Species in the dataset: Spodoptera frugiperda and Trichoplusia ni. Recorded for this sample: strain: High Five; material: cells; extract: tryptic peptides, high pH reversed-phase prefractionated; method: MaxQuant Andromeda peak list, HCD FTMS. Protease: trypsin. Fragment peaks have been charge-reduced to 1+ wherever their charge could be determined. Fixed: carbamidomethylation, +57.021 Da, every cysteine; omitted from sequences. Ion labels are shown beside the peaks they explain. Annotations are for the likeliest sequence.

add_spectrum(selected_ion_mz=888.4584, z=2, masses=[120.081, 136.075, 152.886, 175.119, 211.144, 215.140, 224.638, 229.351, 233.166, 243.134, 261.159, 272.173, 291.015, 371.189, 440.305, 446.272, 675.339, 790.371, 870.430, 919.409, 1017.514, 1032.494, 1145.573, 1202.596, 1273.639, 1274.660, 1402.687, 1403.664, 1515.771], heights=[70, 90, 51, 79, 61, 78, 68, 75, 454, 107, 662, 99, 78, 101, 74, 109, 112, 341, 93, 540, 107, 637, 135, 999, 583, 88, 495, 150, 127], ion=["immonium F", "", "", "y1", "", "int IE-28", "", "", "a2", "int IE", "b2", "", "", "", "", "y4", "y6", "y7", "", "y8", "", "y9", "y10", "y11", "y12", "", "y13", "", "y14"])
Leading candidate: FLIEAGLLEDNDLASR 99%
Share of listed intensity explained: 83%
Backbone bonds with an ion: 11 of 15
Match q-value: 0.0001
Protein: Non-structural maintenance of chromosomes element 3 homolog (LOC113497227, A0A7E5VVW3)
Measured neutral mass: 1774.902 Da
Stretches of unproven order: F1-L2, N11-D12, L13-S15